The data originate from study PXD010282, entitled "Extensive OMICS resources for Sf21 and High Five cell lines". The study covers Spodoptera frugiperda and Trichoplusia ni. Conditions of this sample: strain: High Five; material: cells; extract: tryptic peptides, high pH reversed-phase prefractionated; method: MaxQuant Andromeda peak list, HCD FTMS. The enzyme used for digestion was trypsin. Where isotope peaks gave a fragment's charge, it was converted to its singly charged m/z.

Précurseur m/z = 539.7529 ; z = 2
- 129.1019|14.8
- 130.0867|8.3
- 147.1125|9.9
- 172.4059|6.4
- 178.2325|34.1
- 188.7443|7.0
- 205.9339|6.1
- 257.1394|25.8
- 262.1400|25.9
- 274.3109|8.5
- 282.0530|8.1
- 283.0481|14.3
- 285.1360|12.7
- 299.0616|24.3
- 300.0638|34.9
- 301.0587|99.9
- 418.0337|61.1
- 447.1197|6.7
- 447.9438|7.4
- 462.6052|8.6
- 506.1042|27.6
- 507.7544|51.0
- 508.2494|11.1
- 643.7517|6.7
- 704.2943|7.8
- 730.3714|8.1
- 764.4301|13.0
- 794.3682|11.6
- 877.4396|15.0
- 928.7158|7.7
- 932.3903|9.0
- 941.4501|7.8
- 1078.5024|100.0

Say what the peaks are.
147.1125 = y1 +K, 262.1400 = y2 +D, 794.3682 = y7, 941.4501 = y8 +F, 285.1360 = b2 +HF, 704.2943 = b6, 932.3903 = b8 +LD, 129.1019 = y1-H2O, 130.0867 = y1-NH3, 730.3714 = y7-CH4SO, 877.4396 = y8-CH4SO, 257.1394 = a2, 507.7544 = precursor-CH4SO++, 1078.5024 = precursor

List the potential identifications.
HFNM[+15.9949]SALDK (very high, 99%)

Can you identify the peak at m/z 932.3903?
The peak at m/z 932.3903 is assigned to b8, which represents the first 8 residues (HFNMSALD), charge 1+.

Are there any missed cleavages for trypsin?
It has none.